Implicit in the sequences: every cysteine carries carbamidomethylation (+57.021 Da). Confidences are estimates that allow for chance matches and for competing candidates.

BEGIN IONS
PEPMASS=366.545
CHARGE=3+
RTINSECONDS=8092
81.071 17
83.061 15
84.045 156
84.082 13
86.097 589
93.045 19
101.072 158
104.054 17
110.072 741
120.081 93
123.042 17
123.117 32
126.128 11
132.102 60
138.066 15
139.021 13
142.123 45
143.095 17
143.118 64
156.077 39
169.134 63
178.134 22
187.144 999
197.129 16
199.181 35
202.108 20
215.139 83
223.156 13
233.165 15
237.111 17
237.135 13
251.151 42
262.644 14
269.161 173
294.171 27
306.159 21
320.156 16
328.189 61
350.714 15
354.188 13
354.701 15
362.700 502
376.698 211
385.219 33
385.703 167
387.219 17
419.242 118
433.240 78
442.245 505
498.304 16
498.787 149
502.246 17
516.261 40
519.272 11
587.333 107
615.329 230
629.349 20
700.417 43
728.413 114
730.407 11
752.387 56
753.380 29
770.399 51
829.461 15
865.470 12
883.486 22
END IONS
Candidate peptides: {"TLLDRMVHL": "almost certain"}
Modified residues: none
Elemental formula: C48H84N14O13S
Theoretical neutral mass: 1096.6063 Da
Explained intensity: 65%
From protein: Negative elongation factor C/D (NELFCD, Q8IXH7)
Species: Homo sapiens
Fragment matches:
| m/z | ion |
|---|---|
| 132.102 | y1 |
| 269.161 | y2 |
| 328.189 | y5²⁺ |
| 770.399 | y6 |
| 385.703 | y6²⁺ |
| 883.486 | y7 |
| 442.245 | y7²⁺ |
| 498.787 | y8²⁺ |
| 215.139 | b2 |
| 829.461 | b7 |
| 251.151 | y2-H2O |
| 752.387 | y6-H2O |
| 376.698 | y6-H2O²⁺ |
| 865.470 | y7-H2O |
| 433.240 | y7-H2O²⁺ |
| 197.129 | b2-H2O |
| 187.144 | a2 |
| 237.135 | internal-VH |
| 385.219 | internal-LDR |
| 387.219 | internal-RMV |
| 498.304 | internal-LLDR |
| 502.246 | internal-DRMV |
| 516.261 | internal-LDRM |
| 86.097 | immonium L/I |
| 104.054 | immonium M |
| 110.072 | immonium H |

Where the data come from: Origin (species): Homo sapiens. Conditions of this sample: material: glioblastoma cell line cells. The peptide ions were fragmented by HCD.